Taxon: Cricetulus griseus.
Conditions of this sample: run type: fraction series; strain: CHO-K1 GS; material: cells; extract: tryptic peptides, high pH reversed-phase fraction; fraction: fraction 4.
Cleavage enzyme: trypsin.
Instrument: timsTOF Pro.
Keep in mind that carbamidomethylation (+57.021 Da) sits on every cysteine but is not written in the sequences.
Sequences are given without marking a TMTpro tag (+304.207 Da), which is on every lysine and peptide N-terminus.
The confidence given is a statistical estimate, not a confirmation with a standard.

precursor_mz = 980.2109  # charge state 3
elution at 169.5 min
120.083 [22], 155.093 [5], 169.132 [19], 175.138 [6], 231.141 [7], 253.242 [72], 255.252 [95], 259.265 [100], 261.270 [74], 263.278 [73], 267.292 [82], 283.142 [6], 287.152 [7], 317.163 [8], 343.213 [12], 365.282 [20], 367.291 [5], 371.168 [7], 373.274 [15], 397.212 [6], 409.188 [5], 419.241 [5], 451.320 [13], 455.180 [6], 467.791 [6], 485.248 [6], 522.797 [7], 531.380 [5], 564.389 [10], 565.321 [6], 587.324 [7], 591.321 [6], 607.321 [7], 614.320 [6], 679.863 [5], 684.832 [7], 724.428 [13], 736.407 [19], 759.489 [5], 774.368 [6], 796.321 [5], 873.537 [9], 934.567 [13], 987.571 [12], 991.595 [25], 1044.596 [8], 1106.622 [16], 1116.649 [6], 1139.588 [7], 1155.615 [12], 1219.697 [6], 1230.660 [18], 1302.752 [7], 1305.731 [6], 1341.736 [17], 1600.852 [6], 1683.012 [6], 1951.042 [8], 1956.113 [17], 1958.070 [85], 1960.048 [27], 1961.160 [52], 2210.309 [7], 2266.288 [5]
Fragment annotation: y1 = 451.320; y3 = 724.428; y5 = 934.567; y5^2+ = 467.791; y6 = 991.595; y7 = 1106.622; y8 = 1219.697; b2 = 531.380; b4 = 759.489; b5 = 873.537; b6 = 987.571; b7 = 1044.596; b9 = 1230.660; y9-H2O = 1302.752; b8-H2O = 1155.615; b12-H2O = 1600.852; F immonium = 120.083
Top candidate: LIDLNNGEGQIFTIDGPLCLK - near certain
Modified residues: only the fixed ones; Monoisotopic mass: 2937.6131 Da; Precursor error: -0.7 ppm; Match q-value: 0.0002; Protein: Integrator complex subunit 14 (Ints14, G3HUX8); Protein's organism: Cricetulus griseus